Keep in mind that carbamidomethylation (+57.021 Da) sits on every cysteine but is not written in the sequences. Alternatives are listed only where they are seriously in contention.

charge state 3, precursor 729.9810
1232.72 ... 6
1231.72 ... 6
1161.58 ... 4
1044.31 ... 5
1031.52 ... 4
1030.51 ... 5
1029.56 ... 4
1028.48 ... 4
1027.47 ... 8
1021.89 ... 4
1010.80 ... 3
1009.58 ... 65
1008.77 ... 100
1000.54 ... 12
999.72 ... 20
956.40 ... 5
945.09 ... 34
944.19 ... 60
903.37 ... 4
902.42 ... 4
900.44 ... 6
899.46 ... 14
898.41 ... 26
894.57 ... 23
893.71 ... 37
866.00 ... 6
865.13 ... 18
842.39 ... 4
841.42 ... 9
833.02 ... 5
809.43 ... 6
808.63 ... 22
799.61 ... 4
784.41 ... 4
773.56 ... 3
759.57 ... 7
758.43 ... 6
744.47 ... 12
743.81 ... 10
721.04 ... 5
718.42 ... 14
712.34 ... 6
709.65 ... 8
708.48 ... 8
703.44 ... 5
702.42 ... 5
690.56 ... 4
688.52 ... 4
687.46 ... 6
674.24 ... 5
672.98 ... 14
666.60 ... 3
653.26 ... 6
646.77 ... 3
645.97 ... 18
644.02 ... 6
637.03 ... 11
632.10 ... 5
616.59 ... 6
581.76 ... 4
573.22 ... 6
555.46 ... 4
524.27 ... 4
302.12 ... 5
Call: TAETGLEAEKMEGGMEDMMK
Chance of being right: 99%
Modified residues: none
Chemical formula: C87H146N22O35S4
Calculated mass: 2186.9204 Da
Error: +0.4 ppm
Observed mass: 2186.921 Da
Stretches of unproven order: T1-A2, D17-K20
Fragment ions: 302.12: b3, 524.27: y4, 573.22: b6, 637.03: b12-H2O(2+), 644.02: y11(2+), 645.97: b12(2+), 653.26: y5, 672.98: y18(3+), 702.42: b7, 708.48: y12(2+), 743.81: y13(2+), 773.56: b8, 784.41: y6, 808.63: y14(2+), 833.02: b16(2+), 841.42: y7, 842.39: y7 isotope, 865.13: y15(2+), 893.71: y16(2+), 898.41: y8, 899.46: y8 isotope, 902.42: b9, 944.19: y17(2+), 999.72: y18-H2O(2+), 1008.77: y18(2+), 1027.47: y9, 1028.48: y9 isotope, 1030.51: b10, 1031.52: b10 isotope, 1161.58: b11

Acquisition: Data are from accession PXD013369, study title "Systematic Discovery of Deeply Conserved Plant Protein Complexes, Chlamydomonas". The material is from Chlamydomonas reinhardtii. Recorded for this sample: run type: fraction series; strain: UTEX 2337 (cell wall-less); material: whole cells; extract: nuclear extract (CelLytic PN kit); method: size exclusion fractionation (BioSep-SEC-s4000), Orbitrap Fusion; fraction: 27. Digested with trypsin. MS2 resolution: low (0.5 m/z tolerance).